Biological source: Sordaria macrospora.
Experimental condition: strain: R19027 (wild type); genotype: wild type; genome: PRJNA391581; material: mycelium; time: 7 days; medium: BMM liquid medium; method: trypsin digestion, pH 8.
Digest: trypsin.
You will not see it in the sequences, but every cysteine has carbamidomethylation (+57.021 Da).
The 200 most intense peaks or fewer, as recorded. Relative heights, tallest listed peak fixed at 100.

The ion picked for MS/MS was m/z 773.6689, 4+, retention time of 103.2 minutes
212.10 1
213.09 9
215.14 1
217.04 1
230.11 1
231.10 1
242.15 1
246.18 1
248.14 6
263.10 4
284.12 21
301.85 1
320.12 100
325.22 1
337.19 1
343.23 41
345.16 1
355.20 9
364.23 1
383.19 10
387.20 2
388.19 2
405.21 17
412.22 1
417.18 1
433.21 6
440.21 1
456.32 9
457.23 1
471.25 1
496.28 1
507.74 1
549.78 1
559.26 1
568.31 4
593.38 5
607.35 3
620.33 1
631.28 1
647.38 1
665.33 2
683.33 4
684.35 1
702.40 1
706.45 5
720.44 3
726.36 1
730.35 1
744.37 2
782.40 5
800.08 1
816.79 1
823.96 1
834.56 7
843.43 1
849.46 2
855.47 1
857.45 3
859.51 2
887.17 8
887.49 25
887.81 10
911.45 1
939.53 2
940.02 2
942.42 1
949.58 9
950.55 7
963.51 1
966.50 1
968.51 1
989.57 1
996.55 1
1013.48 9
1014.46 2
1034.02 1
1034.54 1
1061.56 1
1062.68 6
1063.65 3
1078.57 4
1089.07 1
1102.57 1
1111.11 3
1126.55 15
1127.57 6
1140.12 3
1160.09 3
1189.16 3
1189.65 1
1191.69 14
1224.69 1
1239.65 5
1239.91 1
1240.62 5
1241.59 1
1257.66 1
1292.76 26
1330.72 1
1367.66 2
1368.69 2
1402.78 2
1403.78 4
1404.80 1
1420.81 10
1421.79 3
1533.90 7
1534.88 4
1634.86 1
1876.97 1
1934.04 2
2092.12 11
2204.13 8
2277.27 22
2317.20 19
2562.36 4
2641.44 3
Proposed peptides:
  GFDIPDAVGKDVCALLQTEIDKLHLPVK, 99%
Modified residues: only the fixed ones; Formula: C139H227N35O42S; Mass error: +1.3 ppm; Backbone bonds with an ion: 19 of 27; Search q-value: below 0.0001; From protein: glucokinase (SMACR_01265, A0A8S8ZXR2); Position in protein: 376-403; Organism: Sordaria macrospora; Precursor neutral mass: 3090.646 Da
Fragment matches: 212.10 internal QT-H2O; 213.09 internal PD; 230.11 internal QT; 231.10 internal TE; 242.15 internal LQ; 246.18 y_2; 263.10 internal FD; 284.12 internal PDA; 320.12 b_3; 325.22 y_3-H2O; 343.23 y_3; 345.16 internal CAL; 383.19 internal PDAV; 405.21 a_4; 433.21 b_4; 456.32 y_4; 568.31 internal PDAVGK; 593.38 y_5; 702.40 y_12-NH3^2; 706.45 y_6; 834.56 y_7; 859.51 y_15^2; 887.17 y_24^3; 939.53 y_16^2; 949.58 y_8; 1062.68 y_9; 1191.69 y_10; 1292.76 y_11; 1402.78 y_12-H2O; 1403.78 y_12-NH3; 1420.81 y_12; 1533.90 y_13; 2092.12 y_18; 2277.27 y_20; 2562.36 y_23; 2641.44 y_24-H2O